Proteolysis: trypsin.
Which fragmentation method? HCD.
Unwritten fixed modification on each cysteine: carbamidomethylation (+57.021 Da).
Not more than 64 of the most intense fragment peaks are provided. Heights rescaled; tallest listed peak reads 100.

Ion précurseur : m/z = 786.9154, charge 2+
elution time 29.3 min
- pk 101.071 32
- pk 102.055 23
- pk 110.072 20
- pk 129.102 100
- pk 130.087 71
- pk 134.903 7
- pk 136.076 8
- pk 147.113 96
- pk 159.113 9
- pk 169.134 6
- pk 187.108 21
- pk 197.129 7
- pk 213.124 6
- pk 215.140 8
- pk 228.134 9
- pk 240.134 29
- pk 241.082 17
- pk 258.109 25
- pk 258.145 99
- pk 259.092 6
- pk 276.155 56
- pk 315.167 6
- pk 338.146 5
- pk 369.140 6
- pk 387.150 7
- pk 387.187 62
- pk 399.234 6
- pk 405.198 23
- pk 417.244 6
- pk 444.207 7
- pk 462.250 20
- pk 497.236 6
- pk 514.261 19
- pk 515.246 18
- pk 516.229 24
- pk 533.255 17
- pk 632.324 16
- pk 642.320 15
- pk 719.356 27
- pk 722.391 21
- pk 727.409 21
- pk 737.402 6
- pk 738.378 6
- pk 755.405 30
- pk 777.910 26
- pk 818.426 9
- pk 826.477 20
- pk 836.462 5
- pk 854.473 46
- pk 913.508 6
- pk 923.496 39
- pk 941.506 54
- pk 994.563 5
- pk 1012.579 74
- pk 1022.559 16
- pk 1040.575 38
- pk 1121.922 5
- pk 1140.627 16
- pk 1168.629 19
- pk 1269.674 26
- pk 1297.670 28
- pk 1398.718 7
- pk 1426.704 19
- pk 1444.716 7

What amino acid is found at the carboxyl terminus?
Lysine, symbol K.

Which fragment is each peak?
147.11 -> y1, 276.16 -> y2, 405.20 -> y3, 533.26 -> y4, 632.32 -> y5, 719.36 -> y6, 818.43 -> y7, 722.39 -> y12^2, 399.23 -> b3, 514.26 -> b4, 642.32 -> b5, 755.41 -> b6, 854.47 -> b7, 941.51 -> b8, 1040.58 -> b9, 1168.63 -> b10, 1297.67 -> b11, 1426.70 -> b12, 129.10 -> y1-H2O, 130.09 -> y1-NH3, 258.15 -> y2-H2O, 387.19 -> y3-H2O, 515.25 -> y4-H2O, 516.23 -> y4-NH3, 497.24 -> b4-NH3, 738.38 -> b6-NH3, 836.46 -> b7-H2O, 923.50 -> b8-H2O, 462.25 -> b8-H2O^2, 1022.56 -> b9-H2O, 102.06 -> a1, 215.14 -> a2, 727.41 -> a6, 826.48 -> a7, 913.51 -> a8, 1012.58 -> a9, 1269.67 -> a11, 1398.72 -> a12, 777.91 -> prec-H2O^2, 159.11 -> int(VS-CO), 187.11 -> int(VS), 228.13 -> int(VQ), 241.08 -> int(EE-H2O), 258.11 -> int(QE), 259.09 -> int(EE), 315.17 -> int(SVQ), 369.14 -> int(QEE-H2O), 387.15 -> int(QEE), 444.21 -> int(SVQE), 101.07 -> Q immonium

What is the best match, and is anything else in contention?
1. ELRDQIVSVQEEK - 0.99

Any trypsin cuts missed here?
Total missed: 1 (after R3).

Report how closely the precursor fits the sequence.
The calculated m/z comes out at 786.9150, for an error of +0.5 ppm.

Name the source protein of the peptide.
Shootin-1 (Shtn1, Q8K2Q9), residues 146 to 158.

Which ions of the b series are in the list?
b3, b4, b5, b6, b7, b8, b9, b10, b11 and b12.